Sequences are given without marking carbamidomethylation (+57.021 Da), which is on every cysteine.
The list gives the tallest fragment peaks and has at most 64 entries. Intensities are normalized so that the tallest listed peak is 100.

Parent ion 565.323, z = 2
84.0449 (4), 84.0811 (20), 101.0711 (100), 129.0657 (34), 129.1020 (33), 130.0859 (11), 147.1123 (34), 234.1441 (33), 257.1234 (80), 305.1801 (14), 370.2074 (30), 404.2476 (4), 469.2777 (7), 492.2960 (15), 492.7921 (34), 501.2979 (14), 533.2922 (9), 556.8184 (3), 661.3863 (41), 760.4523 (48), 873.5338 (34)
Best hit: QQLRRVDSK [0.99]
Calculated monoisotopic mass: 1128.6364 Da | Intensity explained: 59% | Bonds covered: 5 of 8 | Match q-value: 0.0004 | Species: Pseudomonas putida | Measured neutral mass: 1128.631 Da | Order not fixed by the main ion series: R4-D7
Peak annotations: 101.0711 [a1], 257.1234 [b2], 147.1123 [y1], 234.1441 [y2], 129.1020 [y1-H2O], 370.2074 [b3], 84.0811 [Imm-K-NH3], 501.2979 [y8++], 130.0859 [y1-NH3], 84.0449 [Imm-Q-NH3]

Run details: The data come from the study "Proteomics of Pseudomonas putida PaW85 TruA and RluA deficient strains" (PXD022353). The sample was prepared from Pseudomonas putida KT2440. The digesting enzyme was trypsin. Which instrument? LTQ Orbitrap XL.